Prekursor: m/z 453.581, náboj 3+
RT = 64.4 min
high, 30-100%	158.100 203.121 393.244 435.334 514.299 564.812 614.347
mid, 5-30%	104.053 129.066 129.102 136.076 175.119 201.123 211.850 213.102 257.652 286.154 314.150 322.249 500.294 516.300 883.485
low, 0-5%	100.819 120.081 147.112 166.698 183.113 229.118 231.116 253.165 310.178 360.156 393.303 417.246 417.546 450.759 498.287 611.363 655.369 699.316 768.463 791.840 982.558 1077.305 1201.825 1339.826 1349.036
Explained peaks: 175.119 -> y1, 516.300 -> y4, 393.244 -> y6++, 450.759 -> y7++, 500.294 -> y8++, 564.812 -> y9++, 614.347 -> y10++, 231.116 -> b2, 360.156 -> b3, 498.287 -> y4-H2O, 655.369 -> y5-NH3, 768.463 -> y6-NH3, 883.485 -> y7-NH3, 982.558 -> y8-NH3, 213.102 -> b2-H2O, 203.121 -> a2, 201.123 -> int VE-CO, 229.118 -> int VE, 104.053 -> imm(M)
Call: MVEVDIRPMIR, very strong, 99%
PTMs: none
Explained intensity: 56%
Bond coverage: 7 of 10
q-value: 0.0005
From protein: DUF2344 domain-containing protein (CD630_11590, Q18B17)
Position in protein: 156-166
Observed mass: 1357.721 Da
Residues the ladder does not order: I6-R7, P8-I10

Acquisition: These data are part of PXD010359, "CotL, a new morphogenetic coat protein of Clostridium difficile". The sample was prepared from Clostridioides difficile 630. Sample details: strain: 630; material: spores; extract: total spore proteins, urea 8 M. The digesting enzyme was trypsin. Mass spectrometer: Q Exactive HF. Fragmentation method: HCD.